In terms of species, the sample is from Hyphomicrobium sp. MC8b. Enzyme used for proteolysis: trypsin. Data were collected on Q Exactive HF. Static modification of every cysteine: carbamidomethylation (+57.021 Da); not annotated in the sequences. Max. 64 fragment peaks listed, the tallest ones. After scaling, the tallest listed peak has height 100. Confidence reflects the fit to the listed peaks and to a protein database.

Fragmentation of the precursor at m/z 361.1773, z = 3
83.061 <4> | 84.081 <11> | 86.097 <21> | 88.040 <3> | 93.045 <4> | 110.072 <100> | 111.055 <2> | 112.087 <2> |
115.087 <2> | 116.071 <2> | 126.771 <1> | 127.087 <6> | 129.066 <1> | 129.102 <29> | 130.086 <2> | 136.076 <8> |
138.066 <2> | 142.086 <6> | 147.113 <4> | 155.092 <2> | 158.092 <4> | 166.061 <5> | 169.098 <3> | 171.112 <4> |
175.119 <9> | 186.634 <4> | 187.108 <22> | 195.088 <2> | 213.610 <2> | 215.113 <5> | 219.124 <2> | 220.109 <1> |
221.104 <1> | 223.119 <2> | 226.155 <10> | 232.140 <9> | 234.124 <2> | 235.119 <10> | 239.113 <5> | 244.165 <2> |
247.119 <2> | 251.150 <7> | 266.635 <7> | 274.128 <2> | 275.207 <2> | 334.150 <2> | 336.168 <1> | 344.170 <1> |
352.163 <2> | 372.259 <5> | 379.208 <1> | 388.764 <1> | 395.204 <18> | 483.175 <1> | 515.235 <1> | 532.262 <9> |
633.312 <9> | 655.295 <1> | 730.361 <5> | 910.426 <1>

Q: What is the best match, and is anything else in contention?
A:
1. DVHPTHYGR	0.99

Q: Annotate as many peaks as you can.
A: 110.072 = imm. H, 187.108 = a2, 395.204 = y3, 235.119 = int HP, 232.140 = y2, 175.119 = y1, 633.312 = y5, 532.262 = y4, 136.076 = imm. Y, 266.635 = y4 2+, 730.361 = y6, 239.113 = int TH, 215.113 = y2-NH3, 158.092 = y1-NH3, 88.040 = a1, 112.087 = imm. R-NH3, 352.163 = b3, 334.150 = b3-H2O, 336.168 = int HPT, 221.104 = int TH-H2O, 344.170 = b6 2+, 515.235 = y4-NH3

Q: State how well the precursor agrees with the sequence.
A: That is an error of 0.0 ppm, since the calculated m/z is 361.1773.

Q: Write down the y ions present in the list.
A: y1, y2, y3, y4, y5 and y6.

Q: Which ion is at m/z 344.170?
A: m/z: 344.170 | Ion: b6 2+ | Description: the first 6 residues (DVHPTH), charge 2+

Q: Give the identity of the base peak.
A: m/z 110.072: imm. H, the immonium ion of histidine.